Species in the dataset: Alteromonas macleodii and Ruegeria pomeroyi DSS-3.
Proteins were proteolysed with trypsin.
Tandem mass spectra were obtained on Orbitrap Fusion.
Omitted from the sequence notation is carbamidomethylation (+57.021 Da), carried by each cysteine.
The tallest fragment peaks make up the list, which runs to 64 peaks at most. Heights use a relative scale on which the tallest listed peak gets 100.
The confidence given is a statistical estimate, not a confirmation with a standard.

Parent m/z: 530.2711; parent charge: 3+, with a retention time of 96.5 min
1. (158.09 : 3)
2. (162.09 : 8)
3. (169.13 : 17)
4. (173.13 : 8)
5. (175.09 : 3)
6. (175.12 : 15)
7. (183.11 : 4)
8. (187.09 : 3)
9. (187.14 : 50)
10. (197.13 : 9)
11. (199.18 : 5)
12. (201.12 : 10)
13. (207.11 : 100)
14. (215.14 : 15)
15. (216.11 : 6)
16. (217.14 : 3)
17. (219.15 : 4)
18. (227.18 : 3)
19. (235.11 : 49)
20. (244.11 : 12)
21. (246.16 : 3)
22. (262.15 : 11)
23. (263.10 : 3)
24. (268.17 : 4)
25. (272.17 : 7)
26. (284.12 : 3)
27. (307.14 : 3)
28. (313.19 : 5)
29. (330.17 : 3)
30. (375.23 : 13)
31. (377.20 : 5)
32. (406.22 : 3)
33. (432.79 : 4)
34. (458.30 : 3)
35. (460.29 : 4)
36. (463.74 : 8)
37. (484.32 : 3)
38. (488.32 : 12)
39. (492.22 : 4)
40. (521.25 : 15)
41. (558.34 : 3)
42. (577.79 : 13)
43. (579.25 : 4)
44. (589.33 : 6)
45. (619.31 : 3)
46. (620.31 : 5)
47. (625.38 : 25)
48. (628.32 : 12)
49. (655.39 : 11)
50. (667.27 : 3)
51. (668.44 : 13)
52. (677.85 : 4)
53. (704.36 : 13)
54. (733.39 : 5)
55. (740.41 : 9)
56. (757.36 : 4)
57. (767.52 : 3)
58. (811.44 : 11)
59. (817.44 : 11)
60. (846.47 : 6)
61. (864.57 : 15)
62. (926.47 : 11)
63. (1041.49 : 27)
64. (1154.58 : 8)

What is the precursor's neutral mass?
1587.791 Da, from (m/z − 1.00728) × 3.

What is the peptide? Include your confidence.
SFVTLDDADHLISR
How sure: 99%

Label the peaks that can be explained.
y(1)-17 = 158.09, int(VT-28) = 173.13, y(1) = 175.12, int(VT-18) = 183.11, int(TL-28) = 187.14, int(TL-18) = 197.13, int(LI-28) = 199.18, int(VT) = 201.12, a(2) = 207.11, int(TL) = 215.14, int(LI) = 227.18, b(2) = 235.11, y(2) = 262.15, y(5)(2+) = 313.19, int(TLD) = 330.17, y(3) = 375.23, y(7)(2+) = 406.22, y(8)(2+) = 463.74, y(4) = 488.32, y(9)(2+) = 521.25, y(10)(2+) = 577.79, y(11)-18(2+) = 619.31, y(5) = 625.38, y(11)(2+) = 628.32, y(12)(2+) = 677.85, y(6) = 740.41, y(7) = 811.44, y(8) = 926.47, y(9) = 1041.49, y(10) = 1154.58

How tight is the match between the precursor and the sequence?
Calculated m/z: 530.2704; error: +1.4 ppm.

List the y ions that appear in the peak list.
y1, y2, y3, y4, y5, y6, y7, y8, y9, y10, y11 and y12.

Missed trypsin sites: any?
Missed cleavages: none.

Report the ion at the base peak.
For m/z 207.11, the assignment is a(2): the first 2 residues (SF), charge 1+, minus CO.